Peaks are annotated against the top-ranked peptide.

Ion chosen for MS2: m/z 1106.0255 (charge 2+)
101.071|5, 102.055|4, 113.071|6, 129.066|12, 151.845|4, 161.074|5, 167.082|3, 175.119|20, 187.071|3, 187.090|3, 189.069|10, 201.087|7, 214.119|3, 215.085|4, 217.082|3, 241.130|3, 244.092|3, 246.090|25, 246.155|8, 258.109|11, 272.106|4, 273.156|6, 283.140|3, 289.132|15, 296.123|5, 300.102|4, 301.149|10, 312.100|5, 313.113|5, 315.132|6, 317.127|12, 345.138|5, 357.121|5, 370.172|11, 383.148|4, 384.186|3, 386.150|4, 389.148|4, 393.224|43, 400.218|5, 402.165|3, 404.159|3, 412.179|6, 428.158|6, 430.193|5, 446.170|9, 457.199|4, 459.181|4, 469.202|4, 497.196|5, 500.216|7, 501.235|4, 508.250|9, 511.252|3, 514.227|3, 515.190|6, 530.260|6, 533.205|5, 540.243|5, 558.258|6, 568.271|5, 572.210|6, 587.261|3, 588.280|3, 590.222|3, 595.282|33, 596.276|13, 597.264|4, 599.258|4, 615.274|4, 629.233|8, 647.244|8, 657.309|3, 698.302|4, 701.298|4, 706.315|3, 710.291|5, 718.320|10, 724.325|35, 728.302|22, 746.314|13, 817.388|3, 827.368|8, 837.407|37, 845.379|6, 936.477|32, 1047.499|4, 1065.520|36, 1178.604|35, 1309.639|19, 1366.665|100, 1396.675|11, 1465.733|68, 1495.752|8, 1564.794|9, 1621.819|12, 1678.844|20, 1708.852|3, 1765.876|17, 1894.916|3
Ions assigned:
175.119 y1 +R
246.155 y2 +A
393.224 y3 +F
508.250 y4 +D
595.282 y5 +S
724.325 y6 +E
837.407 y7 +I
936.477 y8 +V
1065.520 y9 +E
1178.604 y10 +L
1309.639 y11 +M
1366.665 y12 +G
1465.733 y13 +V
189.069 b2 +GM
246.090 b3 +G
746.314 b9
845.379 b10 +V
706.315 y6-H2O
1047.499 y9-H2O
728.302 b9-H2O
827.368 b10-H2O
161.074 a2
718.320 a9
817.388 a10
187.071 internal-GE
217.082 internal-ES
244.092 internal-GGE
102.055 Imm-E
ID: GMGGESGGIVGMLEVIESDFAR, probability 0.75; or something else, probability 0.25

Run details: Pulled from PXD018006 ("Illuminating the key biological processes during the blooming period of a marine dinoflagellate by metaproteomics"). The origin of the sample is Prorocentrum donghaiense. The sample: material: cells (field phytoplankton); setting: coastal sea, dinoflagellate bloom area; extract: tryptic peptides, high-pH reversed-phase fraction. Digest: trypsin. The mass spectrometer used was Q Exactive HF, with HCD as the fragmentation method.